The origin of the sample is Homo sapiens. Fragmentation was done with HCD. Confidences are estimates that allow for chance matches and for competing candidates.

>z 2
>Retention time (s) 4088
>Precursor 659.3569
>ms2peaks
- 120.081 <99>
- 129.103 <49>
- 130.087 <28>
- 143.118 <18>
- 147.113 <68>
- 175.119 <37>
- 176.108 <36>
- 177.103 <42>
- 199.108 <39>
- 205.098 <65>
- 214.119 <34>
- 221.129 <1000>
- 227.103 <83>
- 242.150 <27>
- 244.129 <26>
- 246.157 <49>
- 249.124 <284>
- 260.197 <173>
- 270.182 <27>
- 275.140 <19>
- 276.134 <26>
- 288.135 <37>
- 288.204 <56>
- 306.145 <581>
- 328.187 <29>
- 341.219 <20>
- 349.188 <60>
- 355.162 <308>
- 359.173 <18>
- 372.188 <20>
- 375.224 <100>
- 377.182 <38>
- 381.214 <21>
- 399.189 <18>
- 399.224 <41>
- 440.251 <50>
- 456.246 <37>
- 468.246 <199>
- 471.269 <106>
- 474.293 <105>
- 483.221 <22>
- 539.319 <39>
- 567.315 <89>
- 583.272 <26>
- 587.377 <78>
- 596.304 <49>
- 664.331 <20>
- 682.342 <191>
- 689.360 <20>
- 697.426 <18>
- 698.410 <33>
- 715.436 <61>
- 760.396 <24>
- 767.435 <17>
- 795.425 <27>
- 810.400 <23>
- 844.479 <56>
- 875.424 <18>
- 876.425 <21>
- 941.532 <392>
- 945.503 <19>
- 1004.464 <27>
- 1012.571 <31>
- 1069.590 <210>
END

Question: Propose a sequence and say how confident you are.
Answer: TFGAPEQLVDLK - high

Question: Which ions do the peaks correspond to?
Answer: {"a2": 221.129, "b3": 306.145, "y8": 941.532, "int. PEQ": 355.162, "b2": 249.124, "y10": 1069.590, "int. PEQL": 468.246, "int. PEQLVD": 682.342, "y2": 260.197, "y8 2+": 471.269, "y4": 474.293, "y3": 375.224, "imm. F": 120.081, "int. PEQLV": 567.315, "int. PE": 227.103, "y5": 587.377, "y1": 147.113, "int. FG": 205.098, "y6": 715.436, "a4": 349.188, "y7": 844.479, "y1-H2O": 129.103, "int. FG-CO": 177.103, "int. PE-CO": 199.108, "b4": 377.182, "b3-H2O": 288.135, "int. QLVD": 456.246, "y6-NH3": 698.410, "y9": 1012.571, "int. LVD": 328.187, "y1-NH3": 130.087, "int. QL": 242.150, "int. FGA": 276.134, "int. QLV": 341.219, "y6-H2O": 697.426, "b4-H2O": 359.173}

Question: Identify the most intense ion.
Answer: Ion a2 is the peak at m/z 221.129: the first 2 residues (TF), charge 1+, minus CO.

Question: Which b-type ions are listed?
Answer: b2, b3 and b4.